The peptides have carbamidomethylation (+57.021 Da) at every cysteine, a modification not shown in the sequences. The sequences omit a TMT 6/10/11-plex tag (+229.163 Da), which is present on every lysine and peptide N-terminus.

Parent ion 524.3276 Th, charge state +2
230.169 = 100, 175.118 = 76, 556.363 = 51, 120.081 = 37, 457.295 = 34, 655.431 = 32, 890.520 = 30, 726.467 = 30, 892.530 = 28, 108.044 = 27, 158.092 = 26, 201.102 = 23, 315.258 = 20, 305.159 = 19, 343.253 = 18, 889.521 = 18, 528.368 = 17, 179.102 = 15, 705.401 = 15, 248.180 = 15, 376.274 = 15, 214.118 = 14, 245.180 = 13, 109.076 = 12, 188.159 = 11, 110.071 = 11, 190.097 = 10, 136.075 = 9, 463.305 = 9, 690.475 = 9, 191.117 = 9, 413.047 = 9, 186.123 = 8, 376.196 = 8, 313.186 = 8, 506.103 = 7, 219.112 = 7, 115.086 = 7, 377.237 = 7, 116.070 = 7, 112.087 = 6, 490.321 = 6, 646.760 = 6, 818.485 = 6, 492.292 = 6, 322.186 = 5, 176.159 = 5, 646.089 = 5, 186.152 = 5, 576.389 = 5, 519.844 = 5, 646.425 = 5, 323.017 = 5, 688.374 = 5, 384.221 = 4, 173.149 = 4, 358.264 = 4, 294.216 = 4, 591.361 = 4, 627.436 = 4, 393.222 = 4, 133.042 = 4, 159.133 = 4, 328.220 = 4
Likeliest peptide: INVVAFR (confidence 99%)
Error: -3.2 ppm
Explained intensity: 61%
Backbone bonds with an ion: 6 of 6
Protein: Serine/threonine-protein kinase greatwall (Mastl, Q8C0P0)
Precursor neutral mass: 1046.641 Da
Residues whose order the peaks leave open: none
Fragment matches: y1 (175.118), y2 (322.186), y3 (393.222), y4 (492.292), y5 (591.361), y6 (705.401), b1 (343.253), b2 (457.295), b3 (556.363), b4 (655.431), b5 (726.467), y1-NH3 (158.092), y2-NH3 (305.159), y3-NH3 (376.196), y6-NH3 (688.374), a1 (315.258), a3 (528.368), a4 (627.436), internal-NV-CO (186.123), internal-AF-CO (191.117), internal-NV (214.118), internal-AF (219.112), internal-NVV (313.186), internal-NVVA (384.221), imm. R-NH3 (112.087), imm. F (120.081), whole tag (230.169)

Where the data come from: The origin of the sample is Mus musculus. The sample: material: CD4+ T cell blasts; extract: streptavidin affinity purification; mixed: p110δ-AviTag vs control pull-down, unstimulated vs TCR-stimulated. Digestion: trypsin. Instrument: Q Exactive Plus, HCD.